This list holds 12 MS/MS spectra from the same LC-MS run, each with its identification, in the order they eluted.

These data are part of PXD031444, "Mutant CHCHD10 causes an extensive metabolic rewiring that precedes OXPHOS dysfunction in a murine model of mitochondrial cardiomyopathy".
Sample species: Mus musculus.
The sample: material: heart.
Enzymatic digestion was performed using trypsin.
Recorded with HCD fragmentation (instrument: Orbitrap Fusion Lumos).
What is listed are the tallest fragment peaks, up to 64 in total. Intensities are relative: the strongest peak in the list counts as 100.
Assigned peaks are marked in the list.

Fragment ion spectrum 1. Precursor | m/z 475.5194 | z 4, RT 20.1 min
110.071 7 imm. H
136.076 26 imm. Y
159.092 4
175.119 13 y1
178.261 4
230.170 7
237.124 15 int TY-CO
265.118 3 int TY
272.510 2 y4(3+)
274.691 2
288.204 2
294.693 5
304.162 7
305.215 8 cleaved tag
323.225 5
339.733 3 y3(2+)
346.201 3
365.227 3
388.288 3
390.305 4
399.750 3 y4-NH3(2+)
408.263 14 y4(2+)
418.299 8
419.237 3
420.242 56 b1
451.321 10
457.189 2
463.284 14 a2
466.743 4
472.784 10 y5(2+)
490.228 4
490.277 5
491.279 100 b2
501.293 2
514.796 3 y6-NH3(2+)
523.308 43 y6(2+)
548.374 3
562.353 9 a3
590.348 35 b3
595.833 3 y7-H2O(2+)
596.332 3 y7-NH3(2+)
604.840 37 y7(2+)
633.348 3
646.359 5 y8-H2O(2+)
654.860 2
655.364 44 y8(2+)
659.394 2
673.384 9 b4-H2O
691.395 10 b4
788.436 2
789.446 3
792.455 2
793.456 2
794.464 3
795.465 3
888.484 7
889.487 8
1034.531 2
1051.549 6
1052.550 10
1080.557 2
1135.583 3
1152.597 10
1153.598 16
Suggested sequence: [TMTpro]-DAVTYTEHAK[TMTpro]R (firm, 99%)
Chemical formula: C71[13C]14H137N19[15N]4O25
Precursor mass error: -1.2 ppm
Order not fixed by the main ion series: A9-K10

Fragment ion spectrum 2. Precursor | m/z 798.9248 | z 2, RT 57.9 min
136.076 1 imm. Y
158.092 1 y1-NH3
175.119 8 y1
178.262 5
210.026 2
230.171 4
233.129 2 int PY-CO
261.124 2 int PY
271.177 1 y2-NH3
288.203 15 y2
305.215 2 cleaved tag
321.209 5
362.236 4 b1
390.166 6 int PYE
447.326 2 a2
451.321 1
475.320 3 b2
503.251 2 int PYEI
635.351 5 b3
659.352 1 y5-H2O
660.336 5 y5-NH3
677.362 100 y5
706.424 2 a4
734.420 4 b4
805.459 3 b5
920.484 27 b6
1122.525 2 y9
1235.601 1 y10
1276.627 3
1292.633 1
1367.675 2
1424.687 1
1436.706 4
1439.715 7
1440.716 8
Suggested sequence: [TMTpro]-GIC[Carbamidomethyl]VADPYEIR (firm, 99%)
Chemical formula: C64[13C]7H114N16[15N]2O21S
Precursor mass error: +3.0 ppm
Species: Mus musculus
Order not fixed by the main ion series: P7-E9

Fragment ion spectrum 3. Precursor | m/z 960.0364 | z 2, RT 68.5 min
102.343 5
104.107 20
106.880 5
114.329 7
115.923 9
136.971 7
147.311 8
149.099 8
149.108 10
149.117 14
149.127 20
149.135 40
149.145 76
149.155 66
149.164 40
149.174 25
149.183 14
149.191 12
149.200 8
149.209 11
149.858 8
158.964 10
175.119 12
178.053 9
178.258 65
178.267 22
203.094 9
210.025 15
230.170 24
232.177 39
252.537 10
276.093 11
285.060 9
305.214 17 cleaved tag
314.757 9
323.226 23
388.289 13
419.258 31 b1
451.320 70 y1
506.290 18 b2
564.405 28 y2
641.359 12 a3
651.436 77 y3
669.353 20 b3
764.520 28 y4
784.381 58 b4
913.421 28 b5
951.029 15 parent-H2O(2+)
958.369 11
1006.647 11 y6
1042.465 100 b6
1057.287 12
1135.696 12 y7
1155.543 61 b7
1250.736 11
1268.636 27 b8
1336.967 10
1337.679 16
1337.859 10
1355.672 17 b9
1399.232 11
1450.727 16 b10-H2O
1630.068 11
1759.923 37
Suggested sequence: [TMTpro]-NSYDEEIISLK[TMTpro] (firm, 99%)
Chemical formula: C73[13C]14H141N15[15N]4O28
Precursor mass error: +2.0 ppm
Species: Mus musculus
Order not fixed by the main ion series: none

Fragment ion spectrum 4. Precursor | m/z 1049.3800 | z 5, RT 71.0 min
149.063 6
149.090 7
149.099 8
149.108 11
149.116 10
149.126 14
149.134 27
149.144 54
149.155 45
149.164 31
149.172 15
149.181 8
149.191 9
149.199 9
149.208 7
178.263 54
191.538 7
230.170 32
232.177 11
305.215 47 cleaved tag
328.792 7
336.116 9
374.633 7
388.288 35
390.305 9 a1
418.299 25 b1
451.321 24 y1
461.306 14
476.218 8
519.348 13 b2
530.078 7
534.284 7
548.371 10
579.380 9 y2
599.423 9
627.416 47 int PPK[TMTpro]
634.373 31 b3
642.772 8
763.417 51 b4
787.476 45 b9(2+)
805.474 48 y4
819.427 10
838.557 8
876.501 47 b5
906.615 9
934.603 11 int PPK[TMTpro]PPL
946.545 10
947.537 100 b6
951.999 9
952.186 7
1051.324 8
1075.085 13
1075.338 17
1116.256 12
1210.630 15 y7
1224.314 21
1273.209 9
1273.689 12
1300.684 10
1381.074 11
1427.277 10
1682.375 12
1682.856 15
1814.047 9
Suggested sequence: [TMTpro]-LTDELAPPK[TMTpro]PPLPEGEVPPPRPPPPEEK[TMTpro]DEEFPEQK[TMTpro] (good, 90%)
Chemical formula: C215[13C]28H381N47[15N]8O71
Precursor mass error: +0.8 ppm
Species: Mus musculus
Order not fixed by the main ion series: P7-K9, P10-D29, E30-F32, P33-E34

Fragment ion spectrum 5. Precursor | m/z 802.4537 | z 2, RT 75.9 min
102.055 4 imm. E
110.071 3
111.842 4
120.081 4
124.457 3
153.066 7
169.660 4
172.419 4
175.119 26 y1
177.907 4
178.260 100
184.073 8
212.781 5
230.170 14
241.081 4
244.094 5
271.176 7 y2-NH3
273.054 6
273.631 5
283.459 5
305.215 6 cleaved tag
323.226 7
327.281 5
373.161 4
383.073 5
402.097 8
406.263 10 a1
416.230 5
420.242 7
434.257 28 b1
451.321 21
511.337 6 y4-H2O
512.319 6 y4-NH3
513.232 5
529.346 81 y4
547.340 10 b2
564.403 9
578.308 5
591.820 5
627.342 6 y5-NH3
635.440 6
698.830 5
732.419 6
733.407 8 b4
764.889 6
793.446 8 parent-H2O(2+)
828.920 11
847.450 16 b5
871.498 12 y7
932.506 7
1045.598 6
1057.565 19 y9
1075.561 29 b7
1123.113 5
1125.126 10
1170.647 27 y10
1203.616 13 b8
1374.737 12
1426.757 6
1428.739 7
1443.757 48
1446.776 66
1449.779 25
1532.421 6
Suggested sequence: [TMTpro]-ELGENLDQILR (firm, 99%)
Chemical formula: C63[13C]7H119N17[15N]2O23
Precursor mass error: +1.7 ppm
Species: Mus musculus
Order not fixed by the main ion series: G3-E4, L6-D7

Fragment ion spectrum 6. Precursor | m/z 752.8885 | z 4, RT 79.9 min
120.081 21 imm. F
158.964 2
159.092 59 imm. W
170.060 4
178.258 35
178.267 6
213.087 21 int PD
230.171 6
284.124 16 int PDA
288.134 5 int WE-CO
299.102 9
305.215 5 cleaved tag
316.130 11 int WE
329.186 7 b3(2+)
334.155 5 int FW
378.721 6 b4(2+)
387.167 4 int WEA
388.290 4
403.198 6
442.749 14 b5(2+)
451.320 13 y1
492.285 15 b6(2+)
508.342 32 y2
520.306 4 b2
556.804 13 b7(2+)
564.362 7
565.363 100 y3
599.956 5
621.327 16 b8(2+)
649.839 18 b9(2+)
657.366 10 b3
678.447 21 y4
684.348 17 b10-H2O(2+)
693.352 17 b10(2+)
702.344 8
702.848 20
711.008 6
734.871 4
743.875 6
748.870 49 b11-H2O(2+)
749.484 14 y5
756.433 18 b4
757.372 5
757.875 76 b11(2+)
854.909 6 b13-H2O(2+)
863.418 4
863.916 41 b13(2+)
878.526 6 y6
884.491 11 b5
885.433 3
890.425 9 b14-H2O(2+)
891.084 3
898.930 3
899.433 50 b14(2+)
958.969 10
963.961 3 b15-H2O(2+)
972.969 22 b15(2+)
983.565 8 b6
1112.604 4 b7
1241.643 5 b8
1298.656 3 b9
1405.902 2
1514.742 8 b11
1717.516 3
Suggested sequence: [TMTpro]-SQHVQVEEGSEPDAFWEALGGK[TMTpro] (firm, 99%)
Chemical formula: C121[13C]14H204N30[15N]4O43
Precursor mass error: +2.5 ppm
Species: Mus musculus
Order not fixed by the main ion series: S1-Q2, P12-D13

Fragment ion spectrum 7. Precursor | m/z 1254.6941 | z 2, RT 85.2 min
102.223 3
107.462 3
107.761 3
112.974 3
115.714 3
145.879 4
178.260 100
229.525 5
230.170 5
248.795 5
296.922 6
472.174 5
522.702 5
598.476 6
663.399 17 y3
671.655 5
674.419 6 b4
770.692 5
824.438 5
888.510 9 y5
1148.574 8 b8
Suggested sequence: [TMTpro]-AQGLTEEDIVFLPQPDK[TMTpro] (good, 90%)
Chemical formula: C101[13C]14H184N22[15N]4O35
Precursor mass error: -1.3 ppm
Species: Mus musculus
Order not fixed by the main ion series: A1-L4, T5-D8, I9-L12, P13-Q14, P15-K17

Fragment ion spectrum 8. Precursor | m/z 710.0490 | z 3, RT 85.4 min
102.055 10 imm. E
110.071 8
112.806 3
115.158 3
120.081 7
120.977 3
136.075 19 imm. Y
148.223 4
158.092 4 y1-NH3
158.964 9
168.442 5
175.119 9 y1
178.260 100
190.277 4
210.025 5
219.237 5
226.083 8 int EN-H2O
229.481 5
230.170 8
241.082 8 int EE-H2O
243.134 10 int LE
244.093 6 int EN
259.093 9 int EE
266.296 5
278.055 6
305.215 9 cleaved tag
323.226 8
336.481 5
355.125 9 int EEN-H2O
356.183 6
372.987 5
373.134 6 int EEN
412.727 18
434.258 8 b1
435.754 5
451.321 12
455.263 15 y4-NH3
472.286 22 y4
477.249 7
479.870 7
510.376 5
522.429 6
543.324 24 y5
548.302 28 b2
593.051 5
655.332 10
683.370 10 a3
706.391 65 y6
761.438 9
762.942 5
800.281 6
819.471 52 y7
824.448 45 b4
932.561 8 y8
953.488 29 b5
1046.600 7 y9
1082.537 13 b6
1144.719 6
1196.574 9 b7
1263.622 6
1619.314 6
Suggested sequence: [TMTpro]-ENYLEENLLYAPSLR (firm, 99%)
Chemical formula: C90[13C]7H151N21[15N]2O30
Precursor mass error: +3.7 ppm
Order not fixed by the main ion series: Y3-L4, P12-L14

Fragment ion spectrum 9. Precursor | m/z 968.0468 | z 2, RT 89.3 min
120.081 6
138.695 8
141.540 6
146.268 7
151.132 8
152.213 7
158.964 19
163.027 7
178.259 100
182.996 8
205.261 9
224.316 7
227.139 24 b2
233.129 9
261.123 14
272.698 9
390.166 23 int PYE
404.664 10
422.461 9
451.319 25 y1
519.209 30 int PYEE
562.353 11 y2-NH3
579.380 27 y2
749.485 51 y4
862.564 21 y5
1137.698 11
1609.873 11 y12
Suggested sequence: [Acetyl]-ALVPYEESAAIGLQK[TMTpro] (good, 90%)
Chemical formula: C82[13C]7H144N18[15N]2O27
Precursor mass error: +5.4 ppm
Species: Mus musculus
Order not fixed by the main ion series: A1-L2, P4-A10, G12-L13

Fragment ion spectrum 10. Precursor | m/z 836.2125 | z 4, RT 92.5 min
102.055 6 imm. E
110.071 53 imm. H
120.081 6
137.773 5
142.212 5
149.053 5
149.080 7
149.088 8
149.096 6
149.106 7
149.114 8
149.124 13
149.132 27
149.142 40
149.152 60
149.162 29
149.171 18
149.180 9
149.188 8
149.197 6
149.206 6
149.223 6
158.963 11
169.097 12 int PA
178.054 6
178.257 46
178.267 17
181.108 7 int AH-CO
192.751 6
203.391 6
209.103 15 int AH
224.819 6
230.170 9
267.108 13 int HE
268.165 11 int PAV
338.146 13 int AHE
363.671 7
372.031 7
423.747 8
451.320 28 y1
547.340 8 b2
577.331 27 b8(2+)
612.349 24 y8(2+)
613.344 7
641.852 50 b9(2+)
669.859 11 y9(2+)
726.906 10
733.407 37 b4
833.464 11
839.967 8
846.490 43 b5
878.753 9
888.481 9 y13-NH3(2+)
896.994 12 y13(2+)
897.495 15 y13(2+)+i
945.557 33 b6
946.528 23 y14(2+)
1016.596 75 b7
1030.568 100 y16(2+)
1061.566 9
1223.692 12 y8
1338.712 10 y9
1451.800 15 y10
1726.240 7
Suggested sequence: [TMTpro]-LEGELVAHEPAVQNVLDTAESLRDK[TMTpro] (firm, 99%)
Chemical formula: C133[13C]14H243N35[15N]4O48
Precursor mass error: +2.5 ppm
Species: Mus musculus
Order not fixed by the main ion series: L1-E2, G3-E4, P10-A11, Q13-V15, T18-D24

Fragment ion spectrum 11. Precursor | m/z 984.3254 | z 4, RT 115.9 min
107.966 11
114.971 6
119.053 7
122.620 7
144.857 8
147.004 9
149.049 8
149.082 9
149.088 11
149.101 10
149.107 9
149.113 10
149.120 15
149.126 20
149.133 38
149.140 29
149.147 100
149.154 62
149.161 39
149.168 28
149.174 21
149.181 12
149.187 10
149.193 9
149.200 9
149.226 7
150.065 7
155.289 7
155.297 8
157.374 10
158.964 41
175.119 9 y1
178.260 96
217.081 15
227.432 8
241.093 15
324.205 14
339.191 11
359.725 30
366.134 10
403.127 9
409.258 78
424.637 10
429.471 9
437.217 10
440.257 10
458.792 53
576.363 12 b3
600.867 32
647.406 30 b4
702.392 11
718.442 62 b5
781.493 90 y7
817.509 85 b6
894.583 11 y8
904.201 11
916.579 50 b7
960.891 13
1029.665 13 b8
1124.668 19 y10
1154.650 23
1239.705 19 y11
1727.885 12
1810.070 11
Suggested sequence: [TMTpro]-GITAAVVINGSVAAVGNTISYK[TMTpro]DETIPPVSLLR (good, 90%)
Chemical formula: C164[13C]14H299N41[15N]4O53
Precursor mass error: +7.3 ppm
Species: Mus musculus
Order not fixed by the main ion series: G1-T3, N9-K22, E24-T25, P27-L32

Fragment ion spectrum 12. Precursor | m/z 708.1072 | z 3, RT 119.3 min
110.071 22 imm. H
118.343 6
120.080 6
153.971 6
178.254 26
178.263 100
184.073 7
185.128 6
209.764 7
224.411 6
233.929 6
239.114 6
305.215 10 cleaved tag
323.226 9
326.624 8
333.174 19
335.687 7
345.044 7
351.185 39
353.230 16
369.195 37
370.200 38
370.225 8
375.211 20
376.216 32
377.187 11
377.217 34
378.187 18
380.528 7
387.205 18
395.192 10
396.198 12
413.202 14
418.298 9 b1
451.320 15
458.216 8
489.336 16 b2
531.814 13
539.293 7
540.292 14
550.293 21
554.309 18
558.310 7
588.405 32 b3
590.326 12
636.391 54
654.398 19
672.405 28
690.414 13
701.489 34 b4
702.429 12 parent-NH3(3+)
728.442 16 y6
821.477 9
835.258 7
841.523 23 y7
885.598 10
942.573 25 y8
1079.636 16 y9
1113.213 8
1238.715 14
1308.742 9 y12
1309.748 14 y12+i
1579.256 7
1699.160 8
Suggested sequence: [TMTpro]-LAVLLAGTHTLLQQALR (firm, 99%)
Chemical formula: C90[13C]7H169N25[15N]2O25
Precursor mass error: +1.8 ppm
Species: Mus musculus
Order not fixed by the main ion series: A6-T8, L12-R17